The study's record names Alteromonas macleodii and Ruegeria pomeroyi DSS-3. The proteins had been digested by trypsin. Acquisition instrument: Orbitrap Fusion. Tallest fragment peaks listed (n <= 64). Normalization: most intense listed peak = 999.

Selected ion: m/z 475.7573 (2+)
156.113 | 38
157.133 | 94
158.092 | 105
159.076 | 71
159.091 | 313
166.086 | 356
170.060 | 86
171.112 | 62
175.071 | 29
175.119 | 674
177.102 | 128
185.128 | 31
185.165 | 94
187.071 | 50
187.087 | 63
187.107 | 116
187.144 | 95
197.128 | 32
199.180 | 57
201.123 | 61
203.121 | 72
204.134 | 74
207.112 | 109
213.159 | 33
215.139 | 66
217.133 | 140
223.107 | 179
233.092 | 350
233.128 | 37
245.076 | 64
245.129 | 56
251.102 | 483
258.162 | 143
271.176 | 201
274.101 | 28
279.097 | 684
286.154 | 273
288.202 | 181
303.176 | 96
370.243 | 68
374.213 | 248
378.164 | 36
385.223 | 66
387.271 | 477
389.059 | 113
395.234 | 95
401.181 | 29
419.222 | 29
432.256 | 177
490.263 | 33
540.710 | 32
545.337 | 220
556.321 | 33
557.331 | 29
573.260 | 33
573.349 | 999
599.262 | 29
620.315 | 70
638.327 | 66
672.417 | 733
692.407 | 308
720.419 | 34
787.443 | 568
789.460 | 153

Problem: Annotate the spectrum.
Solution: [(175.119, "y1"), (288.202, "y2"), (387.271, "y3"), (573.349, "y4"), (672.417, "y5"), (787.443, "y6"), (279.097, "b2"), (378.164, "b3"), (158.092, "y1-NH3"), (271.176, "y2-NH3"), (370.243, "y3-NH3"), (556.321, "y4-NH3"), (385.223, "y6-H2O^2"), (251.102, "a2"), (185.165, "internal-VI-CO"), (213.159, "internal-VI"), (286.154, "internal-VW"), (401.181, "internal-DVW"), (159.091, "imm. W")]

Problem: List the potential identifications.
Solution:
- YDVWVIR (confidence 99%)

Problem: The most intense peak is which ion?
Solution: The ion y4 accounts for m/z 573.349: the last 4 residues (WVIR), charge 1+.